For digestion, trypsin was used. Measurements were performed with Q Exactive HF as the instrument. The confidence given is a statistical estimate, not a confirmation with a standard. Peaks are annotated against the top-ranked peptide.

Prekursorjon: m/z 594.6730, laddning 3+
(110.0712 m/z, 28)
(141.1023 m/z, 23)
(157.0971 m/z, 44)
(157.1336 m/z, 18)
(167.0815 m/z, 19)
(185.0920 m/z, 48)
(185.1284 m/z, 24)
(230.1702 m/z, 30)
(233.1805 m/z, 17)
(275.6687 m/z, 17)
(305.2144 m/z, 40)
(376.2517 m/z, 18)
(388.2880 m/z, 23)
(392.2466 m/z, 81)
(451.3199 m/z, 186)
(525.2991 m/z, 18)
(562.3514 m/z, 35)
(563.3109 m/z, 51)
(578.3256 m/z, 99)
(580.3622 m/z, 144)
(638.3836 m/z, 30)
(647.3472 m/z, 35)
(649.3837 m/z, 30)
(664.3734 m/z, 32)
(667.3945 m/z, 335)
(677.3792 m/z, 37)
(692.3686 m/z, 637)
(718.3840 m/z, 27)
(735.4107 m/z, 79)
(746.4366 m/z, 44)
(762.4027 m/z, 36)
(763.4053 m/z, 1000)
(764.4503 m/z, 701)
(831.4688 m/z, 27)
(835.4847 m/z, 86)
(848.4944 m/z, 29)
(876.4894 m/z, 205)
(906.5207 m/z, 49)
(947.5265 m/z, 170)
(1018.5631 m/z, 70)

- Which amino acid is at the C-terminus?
  That is lysine (K).

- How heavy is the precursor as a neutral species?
  In daltons, 1780.997, from (m/z − 1.00728) × 3.

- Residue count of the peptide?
  Number of residues: 11.

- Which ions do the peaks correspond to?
  451.3199 is y1 | 580.3622 is y2 | 667.3945 is y3 | 764.4503 is y4 | 835.4847 is y5 | 906.5207 is y6 | 392.2466 is b1 | 578.3256 is b2 | 692.3686 is b3 | 763.4053 is b4 | 876.4894 is b5 | 947.5265 is b6 | 1018.5631 is b7 | 562.3514 is y2-H2O | 649.3837 is y3-H2O | 746.4366 is y4-H2O | 664.3734 is a3 | 735.4107 is a4 | 848.4944 is a5 | 157.0971 is internal PS-CO | 157.1336 is internal AL-CO | 167.0815 is internal PS-H2O | 185.0920 is internal PS | 185.1284 is internal AL | 305.2144 is intact tag

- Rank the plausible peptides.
  [TMTpro]-SWNALAAPSEK[TMTpro]
Posterior probability: 99%

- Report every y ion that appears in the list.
  y1, y2, y3, y4, y5 and y6.

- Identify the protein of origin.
  Cytoplasmic aconitate hydratase (Aco1, Q63270), residues 622 to 632.

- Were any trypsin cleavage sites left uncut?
  None.